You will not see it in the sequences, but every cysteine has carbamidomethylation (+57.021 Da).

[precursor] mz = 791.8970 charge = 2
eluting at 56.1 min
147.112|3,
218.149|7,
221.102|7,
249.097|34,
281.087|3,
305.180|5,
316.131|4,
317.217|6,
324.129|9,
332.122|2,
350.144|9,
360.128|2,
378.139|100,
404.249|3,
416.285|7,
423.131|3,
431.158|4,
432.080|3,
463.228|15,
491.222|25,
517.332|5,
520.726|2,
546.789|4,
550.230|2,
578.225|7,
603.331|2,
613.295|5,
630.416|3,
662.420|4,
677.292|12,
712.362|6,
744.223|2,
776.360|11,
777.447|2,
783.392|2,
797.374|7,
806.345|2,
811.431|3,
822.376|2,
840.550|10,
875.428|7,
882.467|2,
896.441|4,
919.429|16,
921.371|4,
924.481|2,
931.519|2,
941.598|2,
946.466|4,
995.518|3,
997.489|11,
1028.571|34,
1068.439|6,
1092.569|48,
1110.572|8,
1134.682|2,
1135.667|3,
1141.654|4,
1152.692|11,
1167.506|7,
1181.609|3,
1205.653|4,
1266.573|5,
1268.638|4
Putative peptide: (pyro)-QHELPAM(ox)DFVVVAK
Posterior probability: 99%
PTMs: cyclisation to pyroglutamate on the N-terminus and oxidation on M7
Molecular formula: C72H111N17O21S
Calculated mass: 1581.7861 Da
Explained intensity: 70%
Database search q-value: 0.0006
Order taken from the database: Q1-H2
Peak assignments: 147.112 (y(1)); 218.149 (y(2)); 221.102 (a(2)); 249.097 (b(2)); 316.131 (int PAM(ox)); 317.217 (y(3)); 350.144 (a(3)); 360.128 (b(3)-H2O); 378.139 (b(3)); 416.285 (y(4)); 431.158 (int PAM(ox)D); 463.228 (a(4)); 491.222 (b(4)); 546.789 (y(10)²⁺); 578.225 (int PAM(ox)DF); 603.331 (y(11)²⁺); 662.420 (y(6)); 677.292 (int PAM(ox)DFV); 777.447 (y(7)); 806.345 (b(7)); 921.371 (b(8)); 924.481 (y(8)); 931.519 (y(9)-CH4SO); 995.518 (y(9)); 1028.571 (y(10)-CH4SO); 1068.439 (b(9)); 1092.569 (y(10)); 1141.654 (y(11)-CH4SO); 1167.506 (b(10)); 1205.653 (y(11)); 1266.573 (b(11))

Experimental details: Digest: trypsin. Fragmentation by HCD; spectra measured on Orbitrap Fusion Lumos.